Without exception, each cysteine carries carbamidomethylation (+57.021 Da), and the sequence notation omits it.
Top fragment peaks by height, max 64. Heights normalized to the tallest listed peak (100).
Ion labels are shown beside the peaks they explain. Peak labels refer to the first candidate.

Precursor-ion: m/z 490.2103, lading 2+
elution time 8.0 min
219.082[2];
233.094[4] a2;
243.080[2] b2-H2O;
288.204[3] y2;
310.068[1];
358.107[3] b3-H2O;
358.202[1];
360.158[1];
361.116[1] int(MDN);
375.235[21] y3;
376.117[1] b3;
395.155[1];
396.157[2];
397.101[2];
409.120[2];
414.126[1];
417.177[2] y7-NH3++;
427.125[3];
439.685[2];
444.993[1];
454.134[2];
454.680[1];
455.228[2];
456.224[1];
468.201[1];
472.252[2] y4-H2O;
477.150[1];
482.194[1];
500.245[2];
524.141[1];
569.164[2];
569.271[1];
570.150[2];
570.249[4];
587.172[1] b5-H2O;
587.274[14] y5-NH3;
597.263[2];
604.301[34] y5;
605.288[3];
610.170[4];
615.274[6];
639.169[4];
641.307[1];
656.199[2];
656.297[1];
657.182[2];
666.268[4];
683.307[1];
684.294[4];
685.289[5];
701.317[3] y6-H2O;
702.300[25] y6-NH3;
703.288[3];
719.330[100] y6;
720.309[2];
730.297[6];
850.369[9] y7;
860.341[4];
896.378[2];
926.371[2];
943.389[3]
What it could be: {"EMDNDSLR": "99%"}
Calculated monoisotopic mass: 978.4077 Da
Intensity explained: 69%
Backbone bonds with an ion: 5 of 7
Source protein: Protein MON2 (MON2, P48563)
Residues: 780-787
Protein's organism: Saccharomyces cerevisiae
Measured neutral mass: 978.406 Da

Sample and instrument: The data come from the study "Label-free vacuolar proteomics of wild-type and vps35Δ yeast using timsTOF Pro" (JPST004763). The sample is from Saccharomyces cerevisiae. Experimental condition: strain: BY4741; material: isolated vacuoles; genotype: vps35 deletion; time: stationary phase. Proteins were subjected to digestion with trypsin. Spectra were acquired on timsTOF Pro.